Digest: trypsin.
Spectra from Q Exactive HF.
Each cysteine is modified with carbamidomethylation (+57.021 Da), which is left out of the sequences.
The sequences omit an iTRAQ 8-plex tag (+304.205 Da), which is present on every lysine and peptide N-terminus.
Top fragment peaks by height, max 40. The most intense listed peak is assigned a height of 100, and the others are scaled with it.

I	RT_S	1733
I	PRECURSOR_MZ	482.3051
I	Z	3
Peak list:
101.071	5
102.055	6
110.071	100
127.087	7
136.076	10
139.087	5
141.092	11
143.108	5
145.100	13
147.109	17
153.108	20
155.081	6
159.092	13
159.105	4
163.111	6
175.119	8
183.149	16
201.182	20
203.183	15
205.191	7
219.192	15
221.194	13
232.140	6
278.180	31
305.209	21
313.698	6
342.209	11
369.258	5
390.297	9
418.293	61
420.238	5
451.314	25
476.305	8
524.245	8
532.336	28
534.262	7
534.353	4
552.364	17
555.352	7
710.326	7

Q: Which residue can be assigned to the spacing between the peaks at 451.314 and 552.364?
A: That is a gap of 101.050, so it matches threonine (T) (residue mass 101.048).

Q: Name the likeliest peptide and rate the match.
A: {"IHAGPITK": "99%"}

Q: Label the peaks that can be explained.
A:
110.07,imm. H
127.09,GP-CO internal
155.08,GP internal
278.18,b2++
305.21,cleaved tag
313.70,b3++
342.21,b4++
390.30,a1
418.29,b1
451.31,y1
476.31,p-H2O+++
534.35,y2-H2O
552.36,y2
555.35,b2

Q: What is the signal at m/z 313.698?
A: The signal at m/z 313.698 is annotated b3++: the first 3 residues (IHA), charge 2+.

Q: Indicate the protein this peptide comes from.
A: Proteasome 26S subunit, ATPase 6 (PSMC6, A0A8C2PIN2), residues 329 to 336.

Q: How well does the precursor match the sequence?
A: The m/z should be 482.3080 in theory, so the error is -6.1 ppm.

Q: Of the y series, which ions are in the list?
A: y1 and y2.